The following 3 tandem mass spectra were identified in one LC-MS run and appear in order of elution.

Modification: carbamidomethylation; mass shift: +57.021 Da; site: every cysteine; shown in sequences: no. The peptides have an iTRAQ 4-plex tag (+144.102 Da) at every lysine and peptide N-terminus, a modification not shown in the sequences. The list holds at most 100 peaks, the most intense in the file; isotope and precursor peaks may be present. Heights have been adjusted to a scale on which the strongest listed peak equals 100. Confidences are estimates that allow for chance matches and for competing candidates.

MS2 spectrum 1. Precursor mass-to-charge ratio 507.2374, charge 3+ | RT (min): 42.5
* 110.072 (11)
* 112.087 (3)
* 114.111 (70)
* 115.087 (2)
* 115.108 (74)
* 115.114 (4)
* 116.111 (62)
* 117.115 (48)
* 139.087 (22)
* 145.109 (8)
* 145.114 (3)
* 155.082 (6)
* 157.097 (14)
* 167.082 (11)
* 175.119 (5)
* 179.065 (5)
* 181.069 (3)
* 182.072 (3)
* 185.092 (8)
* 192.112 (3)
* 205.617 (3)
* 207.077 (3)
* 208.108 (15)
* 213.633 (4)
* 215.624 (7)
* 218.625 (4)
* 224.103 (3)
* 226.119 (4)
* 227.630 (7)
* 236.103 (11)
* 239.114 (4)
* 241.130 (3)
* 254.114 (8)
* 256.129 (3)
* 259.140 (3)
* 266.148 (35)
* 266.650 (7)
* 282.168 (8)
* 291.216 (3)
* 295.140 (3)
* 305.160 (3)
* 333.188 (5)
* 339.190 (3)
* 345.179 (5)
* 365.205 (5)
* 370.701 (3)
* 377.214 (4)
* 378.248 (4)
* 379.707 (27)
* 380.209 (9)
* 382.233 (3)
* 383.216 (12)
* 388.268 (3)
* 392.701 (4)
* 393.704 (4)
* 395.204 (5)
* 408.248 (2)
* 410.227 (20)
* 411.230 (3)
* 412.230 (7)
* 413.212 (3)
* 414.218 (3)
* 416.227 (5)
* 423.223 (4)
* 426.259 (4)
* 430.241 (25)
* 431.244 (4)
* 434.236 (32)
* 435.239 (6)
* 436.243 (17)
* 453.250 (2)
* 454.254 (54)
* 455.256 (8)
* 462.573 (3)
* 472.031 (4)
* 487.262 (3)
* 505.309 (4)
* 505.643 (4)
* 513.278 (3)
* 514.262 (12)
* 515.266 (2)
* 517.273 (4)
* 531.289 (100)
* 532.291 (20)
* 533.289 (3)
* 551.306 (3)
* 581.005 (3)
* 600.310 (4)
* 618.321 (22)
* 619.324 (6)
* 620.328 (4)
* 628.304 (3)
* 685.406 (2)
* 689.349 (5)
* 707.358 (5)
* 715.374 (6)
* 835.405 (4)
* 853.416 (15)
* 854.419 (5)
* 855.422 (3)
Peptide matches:
1. HTAPSS[+79.9663]PSPGTRT [good, 85%]
2. HTAPS[+79.9663]SPSPGTRT [speculative, 10%]
Too few site-determining ions to place the modification firmly.
Modifications: phosphorylation on S6; Source protein: Transforming growth factor-beta receptor-associated protein 1 (Tgfbrap1, Q3UR70); Measured neutral mass: 1518.690 Da
Peak assignments (top candidate): 110.07 -> imm. H | 112.09 -> imm. R-NH3 | 114.11 -> reporter ion | 115.11 -> reporter ion | 115.11 -> reporter ion | 116.11 -> reporter ion | 117.12 -> reporter ion | 145.11 -> whole tag | 155.08 -> internal PG | 157.10 -> internal PS-CO | 167.08 -> internal PS-H2O | 185.09 -> internal PS | 192.11 -> b2++ | 218.63 -> b3-H2O++ | 227.63 -> b3++ | 256.13 -> internal APS | 259.14 -> y2-NH3 | 266.15 -> y5++ | 266.65 -> y5++ 13C | 282.17 -> b1 | 365.21 -> b2-H2O | 377.21 -> y3 | 383.22 -> b2 | 392.70 -> y8-H3PO4++ | 412.23 -> internal PGTR | 416.23 -> y4-H2O | 426.26 -> a3 | 434.24 -> y4 | 435.24 -> y4 13C | 436.24 -> b3-H2O | 454.25 -> b3 | 455.26 -> b3 13C | 513.28 -> y5-H2O | 514.26 -> y5-NH3 | 515.27 -> y5-NH3 13C | 531.29 -> y5 | 532.29 -> y5 13C | 551.31 -> b4 | 600.31 -> y6-H2O | 618.32 -> y6 | 619.32 -> y6 13C | 620.33 -> y6 13C2 | 707.36 -> b6-H3PO4 | 715.37 -> y7

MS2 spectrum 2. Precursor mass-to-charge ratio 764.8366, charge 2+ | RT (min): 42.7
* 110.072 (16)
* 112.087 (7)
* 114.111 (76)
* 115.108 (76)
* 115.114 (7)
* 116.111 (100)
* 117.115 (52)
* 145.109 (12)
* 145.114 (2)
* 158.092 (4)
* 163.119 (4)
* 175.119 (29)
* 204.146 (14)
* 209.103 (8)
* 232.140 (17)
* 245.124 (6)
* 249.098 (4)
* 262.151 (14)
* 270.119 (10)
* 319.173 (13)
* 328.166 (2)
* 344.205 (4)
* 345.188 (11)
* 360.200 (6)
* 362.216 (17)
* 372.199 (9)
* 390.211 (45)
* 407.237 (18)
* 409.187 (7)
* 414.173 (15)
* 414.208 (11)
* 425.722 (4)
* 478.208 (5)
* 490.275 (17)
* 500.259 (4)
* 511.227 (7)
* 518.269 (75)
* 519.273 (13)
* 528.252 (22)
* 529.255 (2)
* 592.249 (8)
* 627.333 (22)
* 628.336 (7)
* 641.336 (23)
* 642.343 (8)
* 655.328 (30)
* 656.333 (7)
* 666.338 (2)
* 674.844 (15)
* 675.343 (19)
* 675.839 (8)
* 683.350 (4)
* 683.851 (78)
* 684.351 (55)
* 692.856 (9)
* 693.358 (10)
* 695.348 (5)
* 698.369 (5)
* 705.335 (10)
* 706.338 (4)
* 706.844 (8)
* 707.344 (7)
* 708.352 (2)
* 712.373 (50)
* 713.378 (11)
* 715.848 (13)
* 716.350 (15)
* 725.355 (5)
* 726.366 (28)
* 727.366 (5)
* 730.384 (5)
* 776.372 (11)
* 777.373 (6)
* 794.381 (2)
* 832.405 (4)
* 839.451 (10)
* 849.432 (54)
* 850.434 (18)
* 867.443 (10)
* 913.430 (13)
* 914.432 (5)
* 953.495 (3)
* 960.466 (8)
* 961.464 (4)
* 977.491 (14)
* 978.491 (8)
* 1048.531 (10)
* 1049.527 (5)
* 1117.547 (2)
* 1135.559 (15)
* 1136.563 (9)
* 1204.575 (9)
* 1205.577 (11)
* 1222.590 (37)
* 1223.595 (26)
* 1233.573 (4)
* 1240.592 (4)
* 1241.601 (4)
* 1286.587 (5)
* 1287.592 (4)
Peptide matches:
1. SSAQHALNS[+79.9663]M[+15.9949]SR [firm, 98%]
Modifications: phosphorylation on S9 and oxidation on M10; Source protein: C-X-C chemokine receptor type 4 (Cxcr4, P70658); Measured neutral mass: 1527.659 Da
Peak assignments: 110.07 -> imm. H | 112.09 -> imm. R-NH3 | 114.11 -> reporter ion | 115.11 -> reporter ion | 115.11 -> reporter ion | 116.11 -> reporter ion | 117.12 -> reporter ion | 145.11 -> whole tag | 158.09 -> y1-NH3 | 175.12 -> y1 | 204.15 -> a1 | 232.14 -> b1 | 245.12 -> y2-NH3 | 262.15 -> y2 | 319.17 -> b2 | 345.19 -> y3-CH4SO | 362.22 -> a3 | 372.20 -> b3-H2O | 390.21 -> b3 | 409.19 -> y3 | 478.21 -> y4-H3PO4 | 490.28 -> a4 | 500.26 -> b4-H2O | 518.27 -> b4 | 519.27 -> b4 13C | 592.25 -> y5-H3PO4 | 627.33 -> a5 | 628.34 -> a5 13C | 655.33 -> b5 | 656.33 -> b5 13C | 698.37 -> a6 | 705.34 -> y6-H3PO4 | 706.34 -> y6-H3PO4 13C | 715.85 -> precursor-H3PO4++ | 716.35 -> precursor-H3PO4++ 13C | 726.37 -> b6 | 727.37 -> b6 13C | 776.37 -> y7-H3PO4 | 777.37 -> y7-H3PO4 13C | 839.45 -> b7 | 913.43 -> y8-H3PO4 | 914.43 -> y8-H3PO4 13C | 953.50 -> b8

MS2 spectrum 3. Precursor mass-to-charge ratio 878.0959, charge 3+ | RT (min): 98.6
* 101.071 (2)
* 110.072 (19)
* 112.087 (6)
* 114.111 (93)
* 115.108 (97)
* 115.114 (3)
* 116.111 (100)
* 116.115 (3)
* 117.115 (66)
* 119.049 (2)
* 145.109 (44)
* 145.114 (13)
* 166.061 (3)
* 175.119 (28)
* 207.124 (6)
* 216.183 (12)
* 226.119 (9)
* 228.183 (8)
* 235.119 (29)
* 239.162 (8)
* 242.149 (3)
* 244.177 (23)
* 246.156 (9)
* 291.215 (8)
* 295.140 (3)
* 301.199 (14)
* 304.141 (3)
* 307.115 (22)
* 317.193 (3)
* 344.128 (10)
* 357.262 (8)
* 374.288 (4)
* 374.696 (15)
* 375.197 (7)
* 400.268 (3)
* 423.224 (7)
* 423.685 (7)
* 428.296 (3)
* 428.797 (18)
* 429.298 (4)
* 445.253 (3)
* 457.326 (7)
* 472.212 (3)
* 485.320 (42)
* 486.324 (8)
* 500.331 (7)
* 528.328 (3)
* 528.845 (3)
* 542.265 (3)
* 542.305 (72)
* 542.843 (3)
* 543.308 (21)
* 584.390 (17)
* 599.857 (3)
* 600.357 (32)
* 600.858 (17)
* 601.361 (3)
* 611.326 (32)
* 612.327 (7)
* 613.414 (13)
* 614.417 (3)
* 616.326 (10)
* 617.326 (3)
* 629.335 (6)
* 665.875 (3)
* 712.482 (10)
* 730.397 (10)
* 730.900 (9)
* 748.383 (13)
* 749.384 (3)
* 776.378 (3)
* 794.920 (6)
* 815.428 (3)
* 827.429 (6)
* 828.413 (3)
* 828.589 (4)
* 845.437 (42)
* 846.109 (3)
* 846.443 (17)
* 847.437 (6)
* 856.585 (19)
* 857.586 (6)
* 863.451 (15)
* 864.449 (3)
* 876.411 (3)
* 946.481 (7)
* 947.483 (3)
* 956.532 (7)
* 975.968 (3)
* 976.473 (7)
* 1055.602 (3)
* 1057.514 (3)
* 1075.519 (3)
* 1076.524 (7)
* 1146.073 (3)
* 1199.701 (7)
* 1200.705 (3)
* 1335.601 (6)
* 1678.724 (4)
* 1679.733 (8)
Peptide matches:
1. VLQVKPMDMEETPHS[+79.9663]PQAAR [good, 90%]
Modifications: phosphorylation on S15; Source protein: RNA-binding protein 33 (Rbm33, Q9CXK9); Measured neutral mass: 2631.266 Da
Peak assignments: 101.07 -> imm. Q | 110.07 -> imm. H | 112.09 -> imm. R-NH3 | 114.11 -> reporter ion | 115.11 -> reporter ion | 115.11 -> reporter ion | 116.11 -> reporter ion | 116.12 -> reporter ion | 117.12 -> reporter ion | 145.11 -> whole tag | 175.12 -> y1 | 207.12 -> internal PH-CO | 216.18 -> a1 | 226.12 -> internal PQ | 235.12 -> internal PH | 242.15 -> internal LQ | 244.18 -> b1 | 246.16 -> y2 | 317.19 -> y3 | 344.13 -> internal PMD | 357.26 -> b2 | 374.70 -> y7-H3PO4++ | 375.20 -> y7-H3PO4++ 13C | 423.22 -> y8-H3PO4++ | 423.69 -> y7++ | 428.80 -> b5++ | 429.30 -> b5++ 13C | 445.25 -> y4 | 457.33 -> a3 | 472.21 -> y8++ | 485.32 -> b3 | 486.32 -> b3 13C | 500.33 -> internal QVK | 542.31 -> y5 | 542.84 -> b7++ | 543.31 -> y5 13C | 584.39 -> b4 | 600.36 -> b8++ | 600.86 -> b8++ 13C | 601.36 -> b8++ 13C2 | 611.33 -> y6-H3PO4 | 612.33 -> y6-H3PO4 13C | 613.41 -> internal LQVK | 614.42 -> internal LQVK 13C | 616.33 -> internal KPMD | 617.33 -> internal KPMD 13C | 665.88 -> b9++ | 730.40 -> b10++ | 730.90 -> b10++ 13C | 748.38 -> y7-H3PO4 | 749.38 -> y7-H3PO4 13C | 794.92 -> b11++ | 828.59 -> a5 | 845.44 -> b12++ | 856.59 -> b5 | 857.59 -> b5 13C | 946.48 -> y9-H3PO4 | 947.48 -> y9-H3PO4 13C | 975.97 -> y16-H3PO4++ | 976.47 -> y16-H3PO4++ 13C | 1075.52 -> y10-H3PO4 | 1146.07 -> y19-H3PO4++ | 1199.70 -> b8 | 1200.71 -> b8 13C | 1335.60 -> y12-H3PO4 | 1678.72 -> y15-H3PO4

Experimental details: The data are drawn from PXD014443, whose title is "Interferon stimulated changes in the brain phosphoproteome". The sample was sourced from Mus musculus. Conditions of this sample: material: primary astrocytes; extract: singly phosphorylated peptides; fraction: 2. Digestion enzyme: trypsin. Instrument used: Q Exactive.